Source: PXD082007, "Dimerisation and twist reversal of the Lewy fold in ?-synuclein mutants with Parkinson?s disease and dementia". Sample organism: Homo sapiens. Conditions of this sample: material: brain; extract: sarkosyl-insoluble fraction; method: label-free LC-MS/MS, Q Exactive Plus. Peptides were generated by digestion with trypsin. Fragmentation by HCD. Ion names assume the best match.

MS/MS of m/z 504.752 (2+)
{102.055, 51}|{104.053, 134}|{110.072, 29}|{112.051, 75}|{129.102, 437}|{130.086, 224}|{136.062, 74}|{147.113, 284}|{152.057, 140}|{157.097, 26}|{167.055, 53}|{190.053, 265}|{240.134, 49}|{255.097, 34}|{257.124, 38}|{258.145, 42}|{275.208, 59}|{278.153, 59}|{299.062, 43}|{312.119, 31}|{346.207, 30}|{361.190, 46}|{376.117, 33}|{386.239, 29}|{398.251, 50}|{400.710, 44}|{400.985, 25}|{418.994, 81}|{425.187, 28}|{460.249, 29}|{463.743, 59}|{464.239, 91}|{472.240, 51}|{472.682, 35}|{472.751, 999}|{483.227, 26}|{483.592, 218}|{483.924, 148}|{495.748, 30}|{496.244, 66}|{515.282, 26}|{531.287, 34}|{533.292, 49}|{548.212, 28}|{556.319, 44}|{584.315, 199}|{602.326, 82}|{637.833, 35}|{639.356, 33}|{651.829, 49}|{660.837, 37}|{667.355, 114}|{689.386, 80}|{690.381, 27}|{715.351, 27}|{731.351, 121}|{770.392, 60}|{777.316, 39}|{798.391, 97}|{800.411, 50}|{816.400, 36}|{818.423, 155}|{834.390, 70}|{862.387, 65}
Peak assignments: [(147.11, "y1"), (278.15, "y2"), (425.19, "y3"), (398.25, "b3"), (584.32, "b5"), (731.35, "b6"), (862.39, "b7"), (129.10, "y1-18"), (130.09, "y1-17"), (361.19, "y3-64"), (834.39, "y7-18"), (667.36, "b6-64"), (798.39, "b7-64"), (556.32, "a5"), (472.75, "prec-64(2+)"), (495.75, "prec-18(2+)"), (102.06, "E immonium"), (104.05, "M immonium")]
Ranking:
1. RLQGEM(ox)MK | 0.98
Modifications: oxidation on M6; Molecular formula: C40H73N13O13S2; Bond coverage: 4 of 7; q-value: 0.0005; From protein: Vesicle-associated membrane protein-associated protein A (VAPA, Q9P0L0); Location: 181-188; Protein's organism: Homo sapiens; Observed mass: 1007.489 Da
Another precursor seems to contribute: REM(ox)DQTMAANAQK, 3+, precursor 503.90. Ions: y3 346.21, y4 460.25, y5 531.29, b4 548.21, y6 602.33, b6 777.32